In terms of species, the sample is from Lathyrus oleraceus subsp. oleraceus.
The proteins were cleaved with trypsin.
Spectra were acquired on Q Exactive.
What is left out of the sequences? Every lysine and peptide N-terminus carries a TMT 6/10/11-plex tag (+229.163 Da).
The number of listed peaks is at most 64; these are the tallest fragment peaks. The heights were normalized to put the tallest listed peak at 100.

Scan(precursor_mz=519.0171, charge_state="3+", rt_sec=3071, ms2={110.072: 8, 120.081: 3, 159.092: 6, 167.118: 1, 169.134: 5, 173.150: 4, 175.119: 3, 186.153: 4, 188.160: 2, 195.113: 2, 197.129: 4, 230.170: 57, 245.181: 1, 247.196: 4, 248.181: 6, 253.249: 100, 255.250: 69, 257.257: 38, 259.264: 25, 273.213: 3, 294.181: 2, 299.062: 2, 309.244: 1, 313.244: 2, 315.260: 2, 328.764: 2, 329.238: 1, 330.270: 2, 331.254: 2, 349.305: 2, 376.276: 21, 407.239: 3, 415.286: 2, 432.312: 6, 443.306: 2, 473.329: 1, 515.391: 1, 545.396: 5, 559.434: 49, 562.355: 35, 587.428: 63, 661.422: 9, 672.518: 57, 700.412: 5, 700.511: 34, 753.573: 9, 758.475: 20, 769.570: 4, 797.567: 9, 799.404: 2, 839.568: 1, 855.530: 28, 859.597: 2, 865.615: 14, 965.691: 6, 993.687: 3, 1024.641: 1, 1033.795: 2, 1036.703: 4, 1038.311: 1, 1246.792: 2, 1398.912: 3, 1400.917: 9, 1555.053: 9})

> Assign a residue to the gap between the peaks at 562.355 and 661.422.
They sit 99.067 apart, and that matches valine (V) (residue mass 99.068).

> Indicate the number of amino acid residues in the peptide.
A total of 7 residues.

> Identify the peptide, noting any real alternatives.
KLPPVWK
Match confidence: secure

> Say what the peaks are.
376.276 y1, 562.355 y2, 661.422 y3, 758.475 y4, 855.530 y5, 587.428 b1, 700.511 b2, 797.567 b3, 993.687 b5, 559.434 a1, 672.518 a2, 769.570 a3, 965.691 a5, 167.118 int PP-28, 169.134 int PV-28, 195.113 int PP, 197.129 int PV, 294.181 int PPV, 159.092 imm(W), 230.170 whole tag